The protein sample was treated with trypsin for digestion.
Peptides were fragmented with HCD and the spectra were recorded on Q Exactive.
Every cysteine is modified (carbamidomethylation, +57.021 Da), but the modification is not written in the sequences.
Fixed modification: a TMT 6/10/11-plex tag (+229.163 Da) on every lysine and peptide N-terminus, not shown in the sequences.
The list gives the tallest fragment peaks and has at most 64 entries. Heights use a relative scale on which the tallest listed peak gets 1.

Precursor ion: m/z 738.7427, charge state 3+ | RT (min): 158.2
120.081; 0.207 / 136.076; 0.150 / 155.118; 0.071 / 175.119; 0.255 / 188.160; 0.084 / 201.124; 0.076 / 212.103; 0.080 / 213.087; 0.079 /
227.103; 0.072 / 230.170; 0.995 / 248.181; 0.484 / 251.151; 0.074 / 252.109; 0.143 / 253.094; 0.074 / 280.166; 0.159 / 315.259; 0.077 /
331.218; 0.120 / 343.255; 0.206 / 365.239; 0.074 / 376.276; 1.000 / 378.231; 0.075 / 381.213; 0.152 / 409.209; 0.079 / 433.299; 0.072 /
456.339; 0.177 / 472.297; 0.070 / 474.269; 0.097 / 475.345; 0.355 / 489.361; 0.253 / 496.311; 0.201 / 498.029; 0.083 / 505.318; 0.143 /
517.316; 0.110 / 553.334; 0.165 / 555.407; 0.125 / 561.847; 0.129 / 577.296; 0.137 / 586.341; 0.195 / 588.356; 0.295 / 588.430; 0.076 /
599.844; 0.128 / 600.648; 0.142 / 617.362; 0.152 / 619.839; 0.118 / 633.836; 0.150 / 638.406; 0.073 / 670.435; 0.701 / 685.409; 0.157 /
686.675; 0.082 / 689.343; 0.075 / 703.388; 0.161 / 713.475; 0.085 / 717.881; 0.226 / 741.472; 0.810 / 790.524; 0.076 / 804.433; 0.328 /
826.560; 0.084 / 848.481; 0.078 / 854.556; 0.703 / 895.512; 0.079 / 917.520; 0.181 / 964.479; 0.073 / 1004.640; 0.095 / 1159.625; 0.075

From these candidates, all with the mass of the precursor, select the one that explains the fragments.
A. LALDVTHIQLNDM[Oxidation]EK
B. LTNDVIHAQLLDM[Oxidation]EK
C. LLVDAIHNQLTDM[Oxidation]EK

Choose C, LLVDAIHNQLTDM[Oxidation]EK. A count of matched b and y ions gives 4 for A, 3 for B and 11 for C.

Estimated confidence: very high
Identified fragments:
m/z 376.276: y_1+ +K
m/z 505.318: y_2+ +E
m/z 343.255: b_1+ +L
m/z 456.339: b_2+ +L
m/z 555.407: b_3+ +V
m/z 670.435: b_4+ +D
m/z 741.472: b_5+ +A
m/z 854.556: b_6+ +I
m/z 496.311: b_7++ +H
m/z 553.334: b_8++ +N
m/z 617.362: b_9++ +Q
m/z 588.356: y_3-CH4SO+
m/z 703.388: y_4-CH4SO+
m/z 804.433: y_5-CH4SO+
m/z 917.520: y_6-CH4SO+
m/z 964.479: y_6-NH3+
m/z 315.259: a_1+
m/z 713.475: a_5+
m/z 826.560: a_6+
m/z 230.170: whole tag